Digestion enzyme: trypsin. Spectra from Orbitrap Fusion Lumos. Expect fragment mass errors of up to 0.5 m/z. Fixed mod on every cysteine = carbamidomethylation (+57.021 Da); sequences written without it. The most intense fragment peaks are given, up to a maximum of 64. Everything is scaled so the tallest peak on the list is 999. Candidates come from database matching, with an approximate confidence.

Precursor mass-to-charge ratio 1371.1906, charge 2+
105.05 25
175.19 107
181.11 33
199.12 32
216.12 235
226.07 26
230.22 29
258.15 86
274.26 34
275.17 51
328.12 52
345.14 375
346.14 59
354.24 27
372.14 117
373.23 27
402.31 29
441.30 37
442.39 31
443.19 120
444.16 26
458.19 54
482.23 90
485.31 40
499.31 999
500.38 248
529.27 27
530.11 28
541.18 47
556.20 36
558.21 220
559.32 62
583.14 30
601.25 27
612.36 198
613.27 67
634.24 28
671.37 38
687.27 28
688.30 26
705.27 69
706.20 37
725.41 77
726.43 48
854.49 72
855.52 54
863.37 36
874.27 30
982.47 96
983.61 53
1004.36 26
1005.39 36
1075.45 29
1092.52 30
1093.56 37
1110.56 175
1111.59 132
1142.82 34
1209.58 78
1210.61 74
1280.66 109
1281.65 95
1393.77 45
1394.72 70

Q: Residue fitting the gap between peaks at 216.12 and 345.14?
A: Observed 129.02, residue mass 129.04, matched to glutamate (E).

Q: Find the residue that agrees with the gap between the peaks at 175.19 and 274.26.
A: Observed 99.07, residue mass 99.07, matched to valine (V).

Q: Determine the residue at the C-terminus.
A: R (arginine).

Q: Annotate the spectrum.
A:
y1: 175.19
y2: 274.26
y3: 402.31
y4: 499.31
y5: 612.36
y6: 725.41
y7: 854.49
y8: 982.47
y9: 1110.56
y10: 1209.58
y11: 1280.66
y12: 1393.77
b2: 216.12
b3: 345.14
b4: 458.19
y4-NH3: 482.23
y9-H2O: 1092.52
y9-NH3: 1093.56
b2-NH3: 199.12
b3-NH3: 328.12
b4-NH3: 441.30
a6: 687.27
y4 isotope: 500.38
y5 isotope: 613.27
y8 isotope: 983.61
y9 isotope: 1111.59
y10 isotope: 1210.61
y11 isotope: 1281.65

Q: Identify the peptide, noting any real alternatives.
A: SQELPCNADFWLAVQQELLPQVR [confident]

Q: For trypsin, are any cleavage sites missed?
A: No site was missed.

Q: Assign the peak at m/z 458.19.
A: The signal at m/z 458.19 corresponds to b4, namely the first 4 residues (SQEL), charge 1+.